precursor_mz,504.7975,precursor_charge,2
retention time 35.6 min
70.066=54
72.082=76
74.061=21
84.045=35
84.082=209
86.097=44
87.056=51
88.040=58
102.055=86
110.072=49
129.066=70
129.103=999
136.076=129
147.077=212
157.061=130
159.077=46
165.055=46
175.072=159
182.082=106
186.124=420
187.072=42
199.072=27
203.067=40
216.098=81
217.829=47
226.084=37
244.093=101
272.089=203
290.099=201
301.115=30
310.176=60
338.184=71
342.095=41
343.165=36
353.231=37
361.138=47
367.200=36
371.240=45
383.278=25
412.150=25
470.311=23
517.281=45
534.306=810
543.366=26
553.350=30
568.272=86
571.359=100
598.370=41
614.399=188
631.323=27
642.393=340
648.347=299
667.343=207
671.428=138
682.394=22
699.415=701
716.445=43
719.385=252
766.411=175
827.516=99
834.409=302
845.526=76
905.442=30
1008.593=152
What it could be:
1. RILSTAGKY [very strong, 99%]
Precursor mass error: +4.0 ppm | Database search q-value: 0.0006 | Protein match: Conserved oligomeric Golgi complex subunit 7 (COG7, P83436) | Position in protein: 492-500
Peaks accounted for:
74.061 → immonium T
84.082 → immonium K-NH3
86.097 → immonium L/I
136.076 → immonium Y
182.082 → y1
310.176 → y2
367.200 → y3
383.278 → b3
470.311 → b4
543.366 → a5
553.350 → b5-H2O
571.359 → b5
614.399 → a6
642.393 → b6
682.394 → b7-NH3
699.415 → b7
827.516 → b8
1008.593 → parent
Likely also present: SSDANPVRY [z=2] - b2 175.072, b3 290.099, y2 338.184, b4 361.138, y4 534.306, y5 648.347, y6 719.385, y7 834.409

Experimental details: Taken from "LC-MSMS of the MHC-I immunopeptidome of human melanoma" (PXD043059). Organism: Homo sapiens. Recorded for this sample: extract: MHC class I immunoprecipitated peptides. No protease was used to prepare these peptides. The instrument used was orbitrap.